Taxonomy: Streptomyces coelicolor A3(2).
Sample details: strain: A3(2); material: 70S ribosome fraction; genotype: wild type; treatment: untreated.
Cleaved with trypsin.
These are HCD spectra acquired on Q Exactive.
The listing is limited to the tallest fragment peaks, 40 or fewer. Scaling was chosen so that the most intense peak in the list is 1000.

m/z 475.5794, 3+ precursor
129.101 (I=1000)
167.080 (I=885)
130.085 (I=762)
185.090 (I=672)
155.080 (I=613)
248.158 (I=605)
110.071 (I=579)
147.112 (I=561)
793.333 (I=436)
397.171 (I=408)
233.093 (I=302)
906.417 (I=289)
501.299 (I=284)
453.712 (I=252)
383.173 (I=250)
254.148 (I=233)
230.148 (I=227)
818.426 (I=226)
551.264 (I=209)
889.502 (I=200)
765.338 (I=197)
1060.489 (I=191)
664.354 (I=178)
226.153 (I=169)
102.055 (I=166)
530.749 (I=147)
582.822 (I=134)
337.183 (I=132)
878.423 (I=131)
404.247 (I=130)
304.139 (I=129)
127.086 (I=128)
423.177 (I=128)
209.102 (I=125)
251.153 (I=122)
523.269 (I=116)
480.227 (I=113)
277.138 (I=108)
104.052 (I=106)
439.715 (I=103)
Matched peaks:
m/z 147.11: y1 +K
m/z 248.16: y2 +T
m/z 404.25: y4 +GV
m/z 501.30: y5 +P
m/z 251.15: y5 2+
m/z 582.82: y11 2+
m/z 129.10: y1-H2O
m/z 130.09: y1-NH3
m/z 230.15: y2-H2O
m/z 304.14: b5-H2O 2+
m/z 793.33: b7-H2O
m/z 397.17: b7-H2O 2+
m/z 906.42: b8-H2O
m/z 453.71: b8-H2O 2+
m/z 1060.49: b10-H2O
m/z 530.75: b10-H2O 2+
m/z 102.06: a1
m/z 233.09: a2
m/z 127.09: int PG-CO
m/z 155.08: int PG
m/z 209.10: int AH
m/z 254.15: int PGV
m/z 480.23: int HRGE
m/z 104.05: immonium M
m/z 110.07: immonium H
Match: EMAHRGELPGVTK
Match confidence: 90%
Competing matches: nothing close
Mods: none; Elemental formula: C60H101N19O19S; Intensity explained: 68%; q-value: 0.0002; Source protein: Small ribosomal subunit protein uS14B (rpsZ, P66417); Position in protein: 46-58; Species: Streptomyces coelicolor; Precursor neutral mass: 1423.716 Da